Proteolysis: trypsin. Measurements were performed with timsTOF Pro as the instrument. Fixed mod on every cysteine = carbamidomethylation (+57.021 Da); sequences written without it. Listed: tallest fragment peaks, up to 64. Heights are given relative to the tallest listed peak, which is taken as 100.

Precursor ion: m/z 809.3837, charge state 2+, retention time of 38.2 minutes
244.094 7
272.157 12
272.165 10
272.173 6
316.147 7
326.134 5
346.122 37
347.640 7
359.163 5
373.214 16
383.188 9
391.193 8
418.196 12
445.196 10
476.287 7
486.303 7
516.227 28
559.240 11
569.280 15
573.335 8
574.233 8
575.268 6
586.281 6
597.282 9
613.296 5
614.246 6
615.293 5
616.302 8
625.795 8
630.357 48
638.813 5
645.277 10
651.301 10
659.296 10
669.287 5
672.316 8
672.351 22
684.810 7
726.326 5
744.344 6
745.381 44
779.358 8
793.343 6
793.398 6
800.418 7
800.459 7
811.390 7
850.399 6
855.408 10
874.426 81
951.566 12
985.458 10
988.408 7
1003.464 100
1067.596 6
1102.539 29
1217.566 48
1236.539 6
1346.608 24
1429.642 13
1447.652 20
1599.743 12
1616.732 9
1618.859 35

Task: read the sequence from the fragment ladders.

Converting the precursor at m/z 809.3837 (2+) to neutral mass gives 1616.753 Da.

Beginning at water plus a proton (19.018), read the y ions from the C-terminus:
y2 272.173: +253.155 = a gap, perhaps P + R
y3 373.214: +101.041 = T
y4 486.303: +113.089 = L/I
y5 573.335: +87.032 = S
y6 630.357: +57.022 = G
y7 745.381: +115.024 = D
y8 874.426: +129.045 = E
y9 1003.464: +129.038 = E
y10 1102.539: +99.075 = V
y11 1217.566: +115.027 = D
y13 1447.652: +230.086 = a gap, perhaps E + T
Last y ion to MH+: 170.11 = a gap, perhaps A + V, or G + L/I

We read the b series from the N-terminus, starting from a proton (1.007):
b? 272.157: +271.150 = a stretch of undetermined residues
b? 516.227: +244.070 = a gap, perhaps D + E, or M(+15.99) + P
b? 615.293: +99.066 = V
b? 744.344: +129.051 = E
b? 988.408: +244.064 = a gap, perhaps D + E
b? 1346.608: +358.200 = a stretch of undetermined residues
Last b ion to whole peptide (MH+, less water): 253.14 = a gap, perhaps P + R

From b 272.157, y 1447.652 and the neutral mass: 101.04 = T
From b 272.157, y 1217.566 and the neutral mass: 129.04 = E

The steps fix <170.11>TEDVEEDGSLT<253.155>, where a mass stands for residues that they leave open. Any L could be I.

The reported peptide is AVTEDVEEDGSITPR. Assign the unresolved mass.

170.11 = AV (calculated 170.106)
253.155 = PR (calculated 253.154)
The peptide's calculated mass is 1616.753 Da.

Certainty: 0.99
Peak assignments: b3 (272.157), y2 (272.173), internal-TED (346.122), y3 (373.214), b4-H2O (383.188), internal-VTED (445.196), y4 (486.303), b5 (516.227), y5 (573.335), b6-H2O (597.282), b6 (615.293), y6 (630.357), b7-H2O (726.326), b7 (744.344), y7 (745.381), y8 (874.426), y9-H2O (985.458), b9 (988.408), y9 (1003.464), y10 (1102.539), y11 (1217.566), b13 (1346.608), y13-H2O (1429.642), y13 (1447.652)